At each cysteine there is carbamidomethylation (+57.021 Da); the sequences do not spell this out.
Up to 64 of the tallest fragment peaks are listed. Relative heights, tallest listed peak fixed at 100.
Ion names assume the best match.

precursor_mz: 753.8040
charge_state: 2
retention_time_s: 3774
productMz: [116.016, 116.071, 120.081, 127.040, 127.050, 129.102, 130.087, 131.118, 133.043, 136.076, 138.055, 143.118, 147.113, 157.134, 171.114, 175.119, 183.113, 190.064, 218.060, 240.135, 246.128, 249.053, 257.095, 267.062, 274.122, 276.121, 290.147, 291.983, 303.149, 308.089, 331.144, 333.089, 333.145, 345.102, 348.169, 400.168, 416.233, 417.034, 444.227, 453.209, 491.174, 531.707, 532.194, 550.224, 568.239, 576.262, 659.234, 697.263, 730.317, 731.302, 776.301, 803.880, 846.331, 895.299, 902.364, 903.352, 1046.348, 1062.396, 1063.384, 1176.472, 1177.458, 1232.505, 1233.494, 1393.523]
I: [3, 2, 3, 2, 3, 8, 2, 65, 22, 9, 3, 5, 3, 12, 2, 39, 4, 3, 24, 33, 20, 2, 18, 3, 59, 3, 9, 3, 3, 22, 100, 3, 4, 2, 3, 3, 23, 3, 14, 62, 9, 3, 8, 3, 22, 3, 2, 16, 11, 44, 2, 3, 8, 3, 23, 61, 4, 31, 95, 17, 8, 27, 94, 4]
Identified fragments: 175.12 -> y(1), 290.15 -> y(2), 453.21 -> y(3), 568.24 -> y(4), 731.30 -> y(5), 846.33 -> y(6), 903.35 -> y(7), 1063.38 -> y(8), 532.19 -> y(8)^2, 1176.47 -> y(9), 1233.49 -> y(10), 1393.52 -> y(11), 697.26 -> y(11)^2, 274.12 -> b(2), 331.14 -> b(3), 444.23 -> b(4), 776.30 -> b(7), 550.22 -> y(4)-H2O, 1046.35 -> y(8)-NH3, 246.13 -> a(2), 303.15 -> a(3), 416.23 -> a(4), 143.12 -> internal GL-CO, 171.11 -> internal GL, 190.06 -> internal CG-CO, 218.06 -> internal CG, 333.09 -> internal CGD, 491.17 -> internal CGLC, 133.04 -> Imm-C(cam), 136.08 -> Imm-Y
Top candidate: LCGLCGDYN[Deamidated]YDR (98%)
Monoisotopic mass: 1505.5915 Da
Matched intensity: 71%
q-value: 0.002
Order not fixed by the main ion series: none

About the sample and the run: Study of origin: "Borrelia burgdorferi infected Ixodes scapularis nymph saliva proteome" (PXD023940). Sample conditions: organism: Ixodes scapularis; material: saliva. Peptides were produced with trypsin as the protease. Acquisition was done on Q Exactive.